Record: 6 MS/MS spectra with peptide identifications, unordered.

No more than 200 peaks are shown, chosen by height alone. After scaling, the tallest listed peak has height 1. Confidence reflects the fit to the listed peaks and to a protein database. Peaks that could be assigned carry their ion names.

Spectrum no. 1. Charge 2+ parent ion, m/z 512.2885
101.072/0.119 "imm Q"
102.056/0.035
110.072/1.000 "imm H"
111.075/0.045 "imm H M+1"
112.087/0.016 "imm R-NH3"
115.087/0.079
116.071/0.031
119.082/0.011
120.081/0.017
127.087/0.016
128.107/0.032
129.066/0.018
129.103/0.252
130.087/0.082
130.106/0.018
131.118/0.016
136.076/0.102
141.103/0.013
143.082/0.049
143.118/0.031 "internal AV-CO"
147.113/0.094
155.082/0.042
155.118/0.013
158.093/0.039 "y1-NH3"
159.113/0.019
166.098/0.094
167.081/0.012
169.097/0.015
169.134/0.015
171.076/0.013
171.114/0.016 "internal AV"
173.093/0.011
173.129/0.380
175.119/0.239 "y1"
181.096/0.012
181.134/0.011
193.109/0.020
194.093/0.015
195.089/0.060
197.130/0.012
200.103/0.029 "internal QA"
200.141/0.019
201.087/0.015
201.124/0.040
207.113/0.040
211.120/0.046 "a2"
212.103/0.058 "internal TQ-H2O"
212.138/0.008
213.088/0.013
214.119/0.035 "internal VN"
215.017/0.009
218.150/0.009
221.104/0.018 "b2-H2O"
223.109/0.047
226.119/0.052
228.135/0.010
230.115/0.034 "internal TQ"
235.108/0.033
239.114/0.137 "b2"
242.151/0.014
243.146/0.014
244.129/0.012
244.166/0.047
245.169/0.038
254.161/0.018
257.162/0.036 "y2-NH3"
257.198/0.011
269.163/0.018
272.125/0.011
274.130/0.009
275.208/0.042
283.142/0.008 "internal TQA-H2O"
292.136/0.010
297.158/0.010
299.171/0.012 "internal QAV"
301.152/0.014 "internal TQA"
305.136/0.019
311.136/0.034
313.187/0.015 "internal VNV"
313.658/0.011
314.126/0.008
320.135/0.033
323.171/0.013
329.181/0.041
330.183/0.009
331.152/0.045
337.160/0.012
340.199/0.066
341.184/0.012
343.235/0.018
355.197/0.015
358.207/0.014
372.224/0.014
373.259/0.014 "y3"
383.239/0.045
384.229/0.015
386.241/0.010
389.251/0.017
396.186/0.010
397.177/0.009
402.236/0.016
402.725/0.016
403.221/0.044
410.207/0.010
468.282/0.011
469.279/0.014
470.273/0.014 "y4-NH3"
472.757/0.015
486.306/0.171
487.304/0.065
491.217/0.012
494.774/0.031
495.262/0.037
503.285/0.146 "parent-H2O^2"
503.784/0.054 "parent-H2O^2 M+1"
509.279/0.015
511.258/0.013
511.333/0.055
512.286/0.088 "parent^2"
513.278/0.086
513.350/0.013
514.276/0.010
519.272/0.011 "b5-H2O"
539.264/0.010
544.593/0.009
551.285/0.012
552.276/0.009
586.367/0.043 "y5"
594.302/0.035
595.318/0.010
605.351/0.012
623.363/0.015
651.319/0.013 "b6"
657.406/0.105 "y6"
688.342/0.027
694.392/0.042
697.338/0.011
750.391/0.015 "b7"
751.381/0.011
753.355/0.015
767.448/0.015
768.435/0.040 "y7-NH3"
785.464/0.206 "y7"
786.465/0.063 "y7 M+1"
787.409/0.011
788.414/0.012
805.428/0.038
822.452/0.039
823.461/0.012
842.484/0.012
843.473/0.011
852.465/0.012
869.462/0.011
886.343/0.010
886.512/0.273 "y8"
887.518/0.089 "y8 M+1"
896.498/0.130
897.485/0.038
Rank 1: HTQAVNVVR
Confidence: 0.99
Backbone bonds with an ion: 7 of 8
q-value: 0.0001
Protein's organism: Neurospora crassa
Observed mass: 1022.562 Da

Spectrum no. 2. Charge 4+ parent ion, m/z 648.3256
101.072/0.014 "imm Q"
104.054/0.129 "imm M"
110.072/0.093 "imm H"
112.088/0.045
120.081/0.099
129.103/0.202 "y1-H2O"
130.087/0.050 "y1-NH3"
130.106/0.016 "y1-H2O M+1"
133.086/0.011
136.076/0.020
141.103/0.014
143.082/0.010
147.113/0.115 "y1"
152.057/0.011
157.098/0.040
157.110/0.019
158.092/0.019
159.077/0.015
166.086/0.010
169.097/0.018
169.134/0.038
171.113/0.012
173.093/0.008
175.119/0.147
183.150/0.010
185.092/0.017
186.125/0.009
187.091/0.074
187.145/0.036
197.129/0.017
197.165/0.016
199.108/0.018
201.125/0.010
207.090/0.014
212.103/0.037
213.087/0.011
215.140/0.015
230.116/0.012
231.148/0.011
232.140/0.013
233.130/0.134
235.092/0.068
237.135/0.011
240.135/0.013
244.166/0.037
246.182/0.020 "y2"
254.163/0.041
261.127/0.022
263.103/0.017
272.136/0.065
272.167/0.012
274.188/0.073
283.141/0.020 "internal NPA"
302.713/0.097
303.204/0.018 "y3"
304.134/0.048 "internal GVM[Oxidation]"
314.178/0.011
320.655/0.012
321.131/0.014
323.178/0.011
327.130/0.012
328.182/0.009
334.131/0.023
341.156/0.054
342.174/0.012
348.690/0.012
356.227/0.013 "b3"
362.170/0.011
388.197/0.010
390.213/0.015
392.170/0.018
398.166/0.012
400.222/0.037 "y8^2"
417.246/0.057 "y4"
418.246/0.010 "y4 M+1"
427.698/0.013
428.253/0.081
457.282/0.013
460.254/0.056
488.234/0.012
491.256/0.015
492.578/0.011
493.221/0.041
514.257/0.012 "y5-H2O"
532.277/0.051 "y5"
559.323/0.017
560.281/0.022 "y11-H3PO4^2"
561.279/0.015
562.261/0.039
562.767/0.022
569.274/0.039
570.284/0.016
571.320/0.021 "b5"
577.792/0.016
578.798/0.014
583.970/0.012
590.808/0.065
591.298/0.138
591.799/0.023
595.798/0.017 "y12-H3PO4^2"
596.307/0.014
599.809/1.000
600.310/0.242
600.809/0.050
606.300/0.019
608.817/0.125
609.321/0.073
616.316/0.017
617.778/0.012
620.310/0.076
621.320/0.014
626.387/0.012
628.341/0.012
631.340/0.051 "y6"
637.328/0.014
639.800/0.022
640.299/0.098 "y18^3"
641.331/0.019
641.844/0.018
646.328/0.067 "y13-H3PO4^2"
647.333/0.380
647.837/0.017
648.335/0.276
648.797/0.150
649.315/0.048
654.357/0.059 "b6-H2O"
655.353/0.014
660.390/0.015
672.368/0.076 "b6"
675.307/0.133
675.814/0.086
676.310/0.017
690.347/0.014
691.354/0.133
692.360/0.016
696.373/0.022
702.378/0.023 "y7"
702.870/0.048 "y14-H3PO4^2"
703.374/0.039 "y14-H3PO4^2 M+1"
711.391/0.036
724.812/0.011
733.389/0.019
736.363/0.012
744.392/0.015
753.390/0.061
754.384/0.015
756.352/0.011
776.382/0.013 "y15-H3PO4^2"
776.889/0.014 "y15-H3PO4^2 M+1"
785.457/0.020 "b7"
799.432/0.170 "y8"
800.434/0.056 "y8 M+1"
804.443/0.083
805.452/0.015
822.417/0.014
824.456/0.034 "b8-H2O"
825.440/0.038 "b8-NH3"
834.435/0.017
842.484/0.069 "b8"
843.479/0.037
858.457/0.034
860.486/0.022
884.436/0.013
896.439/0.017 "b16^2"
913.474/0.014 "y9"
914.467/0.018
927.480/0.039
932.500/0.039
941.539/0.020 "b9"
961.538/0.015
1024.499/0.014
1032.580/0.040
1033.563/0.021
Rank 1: KLNSQTIGVM[Oxidation]ITAS[Phospho]HNPAVDNGVK
Confidence: 0.98
Backbone bonds with an ion: 15 of 23
Protein's organism: Neurospora crassa
Observed mass: 2589.273 Da

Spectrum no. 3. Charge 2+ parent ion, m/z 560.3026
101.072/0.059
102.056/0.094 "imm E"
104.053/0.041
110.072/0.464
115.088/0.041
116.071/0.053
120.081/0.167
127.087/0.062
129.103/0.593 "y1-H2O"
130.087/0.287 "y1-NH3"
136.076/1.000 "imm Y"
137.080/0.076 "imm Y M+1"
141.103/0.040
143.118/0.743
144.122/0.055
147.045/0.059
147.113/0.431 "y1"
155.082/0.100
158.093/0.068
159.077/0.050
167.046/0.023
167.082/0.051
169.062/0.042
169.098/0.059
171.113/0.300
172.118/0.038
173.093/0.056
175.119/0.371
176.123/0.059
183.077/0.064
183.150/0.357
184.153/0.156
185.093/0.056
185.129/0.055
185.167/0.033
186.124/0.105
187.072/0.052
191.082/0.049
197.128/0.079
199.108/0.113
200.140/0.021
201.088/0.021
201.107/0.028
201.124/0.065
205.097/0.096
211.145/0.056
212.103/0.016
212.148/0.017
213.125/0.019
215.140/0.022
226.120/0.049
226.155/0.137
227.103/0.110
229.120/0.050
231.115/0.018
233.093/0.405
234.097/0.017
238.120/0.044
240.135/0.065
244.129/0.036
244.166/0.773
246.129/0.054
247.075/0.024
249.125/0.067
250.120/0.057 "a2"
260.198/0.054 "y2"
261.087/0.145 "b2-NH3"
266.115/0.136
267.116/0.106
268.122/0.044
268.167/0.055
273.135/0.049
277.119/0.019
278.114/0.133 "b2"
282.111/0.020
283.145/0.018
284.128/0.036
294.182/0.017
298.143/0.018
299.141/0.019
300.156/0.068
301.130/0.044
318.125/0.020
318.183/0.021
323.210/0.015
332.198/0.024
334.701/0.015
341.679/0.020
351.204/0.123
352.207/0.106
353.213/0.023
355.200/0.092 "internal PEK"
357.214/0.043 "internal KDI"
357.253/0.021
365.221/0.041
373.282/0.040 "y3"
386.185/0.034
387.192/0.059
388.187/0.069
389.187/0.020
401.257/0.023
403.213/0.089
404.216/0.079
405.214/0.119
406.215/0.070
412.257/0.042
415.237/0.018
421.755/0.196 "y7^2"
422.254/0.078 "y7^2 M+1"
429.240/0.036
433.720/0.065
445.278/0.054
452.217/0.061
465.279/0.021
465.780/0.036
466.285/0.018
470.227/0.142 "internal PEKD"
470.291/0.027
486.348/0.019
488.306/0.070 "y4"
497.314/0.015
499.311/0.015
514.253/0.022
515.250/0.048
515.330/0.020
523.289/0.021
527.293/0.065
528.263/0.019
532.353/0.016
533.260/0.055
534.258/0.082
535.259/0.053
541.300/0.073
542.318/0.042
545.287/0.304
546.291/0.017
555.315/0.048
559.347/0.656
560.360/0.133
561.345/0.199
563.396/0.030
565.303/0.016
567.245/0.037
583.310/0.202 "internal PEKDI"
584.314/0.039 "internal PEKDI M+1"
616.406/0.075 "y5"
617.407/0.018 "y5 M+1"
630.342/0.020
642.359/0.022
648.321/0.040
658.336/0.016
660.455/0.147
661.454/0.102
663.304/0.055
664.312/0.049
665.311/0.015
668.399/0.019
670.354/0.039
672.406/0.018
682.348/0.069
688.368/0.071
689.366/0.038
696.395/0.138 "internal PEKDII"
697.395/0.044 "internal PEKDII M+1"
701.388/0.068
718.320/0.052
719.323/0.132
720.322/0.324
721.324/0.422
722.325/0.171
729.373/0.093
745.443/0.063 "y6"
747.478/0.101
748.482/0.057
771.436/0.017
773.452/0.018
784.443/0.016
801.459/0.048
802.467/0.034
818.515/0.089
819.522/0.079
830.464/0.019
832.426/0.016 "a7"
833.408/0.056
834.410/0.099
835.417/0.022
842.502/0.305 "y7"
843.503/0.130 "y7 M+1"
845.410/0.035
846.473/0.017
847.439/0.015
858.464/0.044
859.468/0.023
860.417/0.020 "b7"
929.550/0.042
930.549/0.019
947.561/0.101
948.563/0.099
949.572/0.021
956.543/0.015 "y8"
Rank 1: YNPEKDIIK
Confidence: 0.99
Backbone bonds with an ion: 8 of 8
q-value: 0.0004
Protein's organism: Neurospora crassa
Observed mass: 1118.591 Da

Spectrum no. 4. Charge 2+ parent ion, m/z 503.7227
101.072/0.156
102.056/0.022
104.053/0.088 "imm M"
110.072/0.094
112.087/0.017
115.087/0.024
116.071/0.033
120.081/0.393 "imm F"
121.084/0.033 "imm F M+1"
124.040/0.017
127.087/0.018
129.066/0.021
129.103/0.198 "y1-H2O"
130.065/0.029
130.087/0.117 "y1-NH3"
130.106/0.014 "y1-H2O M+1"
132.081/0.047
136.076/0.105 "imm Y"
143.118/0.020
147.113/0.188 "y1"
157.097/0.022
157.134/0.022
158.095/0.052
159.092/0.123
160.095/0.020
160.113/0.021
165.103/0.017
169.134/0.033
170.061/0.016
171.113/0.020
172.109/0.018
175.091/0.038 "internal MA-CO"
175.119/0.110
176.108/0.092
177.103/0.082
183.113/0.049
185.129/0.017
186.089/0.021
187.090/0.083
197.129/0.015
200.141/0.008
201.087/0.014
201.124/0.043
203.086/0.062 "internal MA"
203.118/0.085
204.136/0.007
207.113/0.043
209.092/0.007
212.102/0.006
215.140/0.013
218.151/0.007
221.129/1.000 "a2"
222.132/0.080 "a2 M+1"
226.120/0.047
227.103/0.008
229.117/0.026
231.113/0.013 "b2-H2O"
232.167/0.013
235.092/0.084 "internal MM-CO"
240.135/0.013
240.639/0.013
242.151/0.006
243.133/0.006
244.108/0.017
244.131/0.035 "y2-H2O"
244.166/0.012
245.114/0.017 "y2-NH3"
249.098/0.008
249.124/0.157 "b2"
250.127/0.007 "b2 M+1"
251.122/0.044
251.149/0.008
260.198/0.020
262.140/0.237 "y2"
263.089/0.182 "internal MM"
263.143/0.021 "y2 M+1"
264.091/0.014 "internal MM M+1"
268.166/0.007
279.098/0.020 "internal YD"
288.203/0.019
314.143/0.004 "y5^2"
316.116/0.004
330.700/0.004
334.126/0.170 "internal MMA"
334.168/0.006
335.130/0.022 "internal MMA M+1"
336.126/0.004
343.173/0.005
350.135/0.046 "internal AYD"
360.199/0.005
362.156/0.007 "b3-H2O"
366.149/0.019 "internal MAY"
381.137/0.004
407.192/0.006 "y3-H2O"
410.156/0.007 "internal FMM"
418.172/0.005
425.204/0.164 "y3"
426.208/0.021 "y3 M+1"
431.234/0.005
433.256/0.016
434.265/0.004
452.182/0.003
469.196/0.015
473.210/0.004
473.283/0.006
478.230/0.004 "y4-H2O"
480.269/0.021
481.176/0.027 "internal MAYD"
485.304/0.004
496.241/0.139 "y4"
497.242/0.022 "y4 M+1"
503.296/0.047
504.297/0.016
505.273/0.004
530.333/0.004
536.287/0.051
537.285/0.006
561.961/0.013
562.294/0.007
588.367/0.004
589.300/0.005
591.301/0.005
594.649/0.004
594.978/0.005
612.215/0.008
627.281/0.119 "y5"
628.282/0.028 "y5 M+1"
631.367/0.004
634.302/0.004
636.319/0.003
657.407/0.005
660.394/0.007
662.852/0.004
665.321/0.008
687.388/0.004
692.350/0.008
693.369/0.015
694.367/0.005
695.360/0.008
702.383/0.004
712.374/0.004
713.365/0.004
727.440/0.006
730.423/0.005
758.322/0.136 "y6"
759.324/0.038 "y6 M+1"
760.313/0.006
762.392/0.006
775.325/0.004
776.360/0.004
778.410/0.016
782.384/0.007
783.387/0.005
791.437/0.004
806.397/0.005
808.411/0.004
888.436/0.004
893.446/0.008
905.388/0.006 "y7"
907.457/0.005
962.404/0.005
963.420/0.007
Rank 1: TFMMAYDK
Confidence: 0.99
Backbone bonds with an ion: 7 of 7
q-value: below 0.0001
Protein's organism: Neurospora crassa
Observed mass: 1005.431 Da

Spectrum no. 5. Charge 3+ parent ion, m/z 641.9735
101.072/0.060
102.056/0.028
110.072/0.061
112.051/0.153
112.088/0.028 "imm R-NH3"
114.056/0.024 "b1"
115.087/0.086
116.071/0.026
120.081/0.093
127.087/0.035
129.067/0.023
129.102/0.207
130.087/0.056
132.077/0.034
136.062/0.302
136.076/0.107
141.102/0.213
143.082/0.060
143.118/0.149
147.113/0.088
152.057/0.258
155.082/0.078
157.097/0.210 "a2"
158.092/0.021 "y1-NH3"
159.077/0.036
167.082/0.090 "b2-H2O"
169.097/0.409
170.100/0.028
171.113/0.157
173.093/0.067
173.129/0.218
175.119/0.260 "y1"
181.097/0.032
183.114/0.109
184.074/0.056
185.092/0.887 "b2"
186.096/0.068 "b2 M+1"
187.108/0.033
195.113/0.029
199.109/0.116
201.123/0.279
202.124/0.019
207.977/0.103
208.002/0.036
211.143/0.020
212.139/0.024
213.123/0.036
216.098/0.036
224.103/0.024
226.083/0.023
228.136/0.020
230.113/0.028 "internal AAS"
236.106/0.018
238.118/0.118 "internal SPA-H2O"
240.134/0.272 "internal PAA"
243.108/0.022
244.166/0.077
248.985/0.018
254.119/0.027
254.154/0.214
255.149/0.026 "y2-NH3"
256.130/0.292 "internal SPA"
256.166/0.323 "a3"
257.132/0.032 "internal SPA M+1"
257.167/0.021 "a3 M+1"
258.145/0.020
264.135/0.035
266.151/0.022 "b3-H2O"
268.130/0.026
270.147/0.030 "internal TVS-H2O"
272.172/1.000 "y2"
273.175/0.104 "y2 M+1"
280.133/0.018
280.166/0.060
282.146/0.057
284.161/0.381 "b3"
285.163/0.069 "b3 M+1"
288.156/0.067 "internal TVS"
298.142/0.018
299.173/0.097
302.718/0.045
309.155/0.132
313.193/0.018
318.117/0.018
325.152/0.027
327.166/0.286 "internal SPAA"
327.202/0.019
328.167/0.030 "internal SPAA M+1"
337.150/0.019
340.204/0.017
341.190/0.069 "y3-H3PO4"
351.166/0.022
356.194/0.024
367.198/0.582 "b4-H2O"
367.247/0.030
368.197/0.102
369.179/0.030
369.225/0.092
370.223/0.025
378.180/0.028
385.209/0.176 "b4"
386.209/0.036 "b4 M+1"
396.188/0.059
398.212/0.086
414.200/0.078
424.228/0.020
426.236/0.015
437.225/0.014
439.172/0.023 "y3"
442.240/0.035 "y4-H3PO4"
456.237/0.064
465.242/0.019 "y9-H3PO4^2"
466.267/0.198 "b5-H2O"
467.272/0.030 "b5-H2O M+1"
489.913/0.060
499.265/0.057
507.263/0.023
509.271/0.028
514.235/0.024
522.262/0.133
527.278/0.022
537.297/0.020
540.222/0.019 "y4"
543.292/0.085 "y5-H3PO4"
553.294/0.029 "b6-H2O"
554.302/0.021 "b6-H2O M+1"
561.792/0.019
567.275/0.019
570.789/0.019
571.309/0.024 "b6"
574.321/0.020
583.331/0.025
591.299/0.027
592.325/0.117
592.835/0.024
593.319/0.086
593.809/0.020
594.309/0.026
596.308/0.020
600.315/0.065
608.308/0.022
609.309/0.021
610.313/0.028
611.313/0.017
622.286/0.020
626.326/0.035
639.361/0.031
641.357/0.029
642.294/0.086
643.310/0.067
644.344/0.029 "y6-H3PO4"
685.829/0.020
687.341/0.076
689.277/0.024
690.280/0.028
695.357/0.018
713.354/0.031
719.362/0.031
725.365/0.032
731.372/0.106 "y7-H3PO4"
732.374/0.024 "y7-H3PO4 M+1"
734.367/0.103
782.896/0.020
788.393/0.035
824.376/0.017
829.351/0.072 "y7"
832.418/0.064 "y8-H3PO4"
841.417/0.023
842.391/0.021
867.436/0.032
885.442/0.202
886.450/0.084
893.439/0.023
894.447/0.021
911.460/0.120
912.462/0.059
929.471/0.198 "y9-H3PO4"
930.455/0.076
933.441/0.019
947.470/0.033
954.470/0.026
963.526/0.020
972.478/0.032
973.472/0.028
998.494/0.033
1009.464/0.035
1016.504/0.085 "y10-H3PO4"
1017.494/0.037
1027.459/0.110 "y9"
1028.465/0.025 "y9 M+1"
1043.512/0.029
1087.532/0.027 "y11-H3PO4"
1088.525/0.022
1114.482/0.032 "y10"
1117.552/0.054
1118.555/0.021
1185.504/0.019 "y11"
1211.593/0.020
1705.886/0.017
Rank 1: [Acetyl]-AAVTVSPAASPTSTTTS[Phospho]PR
Confidence: 0.90
Backbone bonds with an ion: 13 of 18
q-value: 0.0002
Protein's organism: Neurospora crassa
Observed mass: 1922.899 Da

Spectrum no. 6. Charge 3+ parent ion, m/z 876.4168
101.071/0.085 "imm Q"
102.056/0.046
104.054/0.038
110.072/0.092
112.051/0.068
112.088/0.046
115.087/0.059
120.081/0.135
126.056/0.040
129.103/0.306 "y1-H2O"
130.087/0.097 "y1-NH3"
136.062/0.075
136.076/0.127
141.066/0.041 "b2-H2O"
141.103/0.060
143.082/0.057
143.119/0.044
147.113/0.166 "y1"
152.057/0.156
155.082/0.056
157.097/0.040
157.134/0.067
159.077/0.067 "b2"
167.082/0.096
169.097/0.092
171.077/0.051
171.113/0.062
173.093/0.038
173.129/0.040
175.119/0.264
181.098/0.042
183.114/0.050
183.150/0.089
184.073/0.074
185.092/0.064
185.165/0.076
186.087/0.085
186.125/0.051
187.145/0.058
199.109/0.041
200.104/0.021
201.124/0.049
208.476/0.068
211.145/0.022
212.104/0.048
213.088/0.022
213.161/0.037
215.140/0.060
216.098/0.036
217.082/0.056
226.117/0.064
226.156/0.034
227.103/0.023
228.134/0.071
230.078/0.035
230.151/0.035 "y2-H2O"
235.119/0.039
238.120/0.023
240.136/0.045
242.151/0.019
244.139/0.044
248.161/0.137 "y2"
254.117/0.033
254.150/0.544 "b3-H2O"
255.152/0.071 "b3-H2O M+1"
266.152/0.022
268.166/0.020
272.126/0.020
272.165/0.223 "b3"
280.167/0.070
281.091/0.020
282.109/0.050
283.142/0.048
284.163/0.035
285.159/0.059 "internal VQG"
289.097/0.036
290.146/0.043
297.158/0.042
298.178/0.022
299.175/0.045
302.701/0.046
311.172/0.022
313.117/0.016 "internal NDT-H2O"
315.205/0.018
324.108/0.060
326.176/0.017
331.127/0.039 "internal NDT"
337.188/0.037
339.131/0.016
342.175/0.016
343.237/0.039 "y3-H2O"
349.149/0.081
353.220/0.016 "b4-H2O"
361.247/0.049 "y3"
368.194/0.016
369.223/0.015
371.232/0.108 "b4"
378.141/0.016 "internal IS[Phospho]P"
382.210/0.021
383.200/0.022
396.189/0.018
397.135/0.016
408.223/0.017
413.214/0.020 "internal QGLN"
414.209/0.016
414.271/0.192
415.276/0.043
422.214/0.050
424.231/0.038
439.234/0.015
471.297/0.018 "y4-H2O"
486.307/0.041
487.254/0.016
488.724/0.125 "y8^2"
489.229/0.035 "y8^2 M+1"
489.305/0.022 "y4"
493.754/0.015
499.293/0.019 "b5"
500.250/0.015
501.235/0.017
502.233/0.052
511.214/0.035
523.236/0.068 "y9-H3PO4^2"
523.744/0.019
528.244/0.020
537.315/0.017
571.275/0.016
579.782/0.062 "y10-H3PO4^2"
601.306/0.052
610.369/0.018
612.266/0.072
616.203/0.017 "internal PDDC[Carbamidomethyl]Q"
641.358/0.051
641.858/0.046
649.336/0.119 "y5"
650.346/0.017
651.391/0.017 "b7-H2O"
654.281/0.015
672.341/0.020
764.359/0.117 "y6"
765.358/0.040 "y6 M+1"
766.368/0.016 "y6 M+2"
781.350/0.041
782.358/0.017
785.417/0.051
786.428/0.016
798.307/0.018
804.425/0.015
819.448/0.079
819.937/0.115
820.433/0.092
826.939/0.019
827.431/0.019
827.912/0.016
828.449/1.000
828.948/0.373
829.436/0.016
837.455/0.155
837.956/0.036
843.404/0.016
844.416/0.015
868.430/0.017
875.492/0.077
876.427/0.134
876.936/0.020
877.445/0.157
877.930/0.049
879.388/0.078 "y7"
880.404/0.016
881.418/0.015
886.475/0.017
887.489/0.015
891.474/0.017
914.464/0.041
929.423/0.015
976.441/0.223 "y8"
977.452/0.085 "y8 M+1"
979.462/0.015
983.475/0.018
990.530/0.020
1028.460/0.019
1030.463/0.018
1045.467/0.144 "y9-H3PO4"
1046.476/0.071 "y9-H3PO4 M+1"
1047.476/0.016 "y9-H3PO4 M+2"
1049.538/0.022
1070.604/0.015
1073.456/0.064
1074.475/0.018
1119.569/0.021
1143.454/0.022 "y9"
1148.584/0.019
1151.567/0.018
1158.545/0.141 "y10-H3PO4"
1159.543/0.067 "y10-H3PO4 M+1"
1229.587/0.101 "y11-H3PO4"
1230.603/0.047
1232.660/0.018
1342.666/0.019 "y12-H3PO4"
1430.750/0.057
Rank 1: GTIVQGLNDTSTLAIS[Phospho]PDDC[Carbamidomethyl]QLTK
Confidence: 0.99
Backbone bonds with an ion: 13 of 23
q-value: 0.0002
Protein's organism: Neurospora crassa
Observed mass: 2626.229 Da

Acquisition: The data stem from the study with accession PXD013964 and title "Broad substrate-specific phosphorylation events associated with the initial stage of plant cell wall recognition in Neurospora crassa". This one is from Neurospora crassa. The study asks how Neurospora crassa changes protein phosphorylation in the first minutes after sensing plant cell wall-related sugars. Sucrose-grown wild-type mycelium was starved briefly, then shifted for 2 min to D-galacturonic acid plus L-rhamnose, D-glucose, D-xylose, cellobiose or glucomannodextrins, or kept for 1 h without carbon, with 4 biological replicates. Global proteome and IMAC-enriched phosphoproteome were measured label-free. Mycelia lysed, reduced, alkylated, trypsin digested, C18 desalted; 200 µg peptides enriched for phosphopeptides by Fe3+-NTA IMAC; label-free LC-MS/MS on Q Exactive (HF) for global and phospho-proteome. Digested with trypsin.